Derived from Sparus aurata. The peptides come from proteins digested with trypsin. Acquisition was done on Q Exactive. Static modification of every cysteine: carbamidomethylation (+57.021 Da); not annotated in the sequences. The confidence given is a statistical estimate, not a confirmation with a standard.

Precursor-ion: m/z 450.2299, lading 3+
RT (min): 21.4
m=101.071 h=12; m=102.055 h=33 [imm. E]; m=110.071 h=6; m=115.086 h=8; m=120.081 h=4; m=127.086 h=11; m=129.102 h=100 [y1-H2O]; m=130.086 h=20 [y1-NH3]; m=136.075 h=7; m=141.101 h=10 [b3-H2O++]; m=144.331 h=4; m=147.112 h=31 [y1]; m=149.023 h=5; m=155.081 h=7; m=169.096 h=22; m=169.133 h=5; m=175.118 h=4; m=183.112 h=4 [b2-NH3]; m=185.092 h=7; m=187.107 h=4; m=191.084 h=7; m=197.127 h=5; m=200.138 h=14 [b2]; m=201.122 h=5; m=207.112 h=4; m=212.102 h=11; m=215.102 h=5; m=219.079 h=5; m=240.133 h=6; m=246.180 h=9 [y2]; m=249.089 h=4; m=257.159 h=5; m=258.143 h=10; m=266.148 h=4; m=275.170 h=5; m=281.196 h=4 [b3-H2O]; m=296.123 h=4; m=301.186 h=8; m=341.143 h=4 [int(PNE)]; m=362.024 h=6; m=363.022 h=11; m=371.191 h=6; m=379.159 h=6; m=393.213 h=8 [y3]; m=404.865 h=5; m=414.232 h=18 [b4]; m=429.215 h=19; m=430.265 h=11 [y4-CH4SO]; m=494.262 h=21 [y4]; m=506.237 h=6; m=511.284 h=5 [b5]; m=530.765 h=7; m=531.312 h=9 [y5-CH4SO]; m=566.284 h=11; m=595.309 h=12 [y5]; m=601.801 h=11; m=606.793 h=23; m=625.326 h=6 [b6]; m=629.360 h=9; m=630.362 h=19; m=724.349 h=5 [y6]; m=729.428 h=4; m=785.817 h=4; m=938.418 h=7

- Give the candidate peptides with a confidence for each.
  {"AKVDPNETTM[Oxidation]VK": 0.99}

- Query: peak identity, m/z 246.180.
  mz=246.180; ion=y2; description=the last 2 residues (VK), charge 1+

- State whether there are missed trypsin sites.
  Missed sites: 1, after K2.

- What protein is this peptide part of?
  SUMO-activating enzyme subunit 1 (SAE1, A0A671WGM5), residues 199 to 210.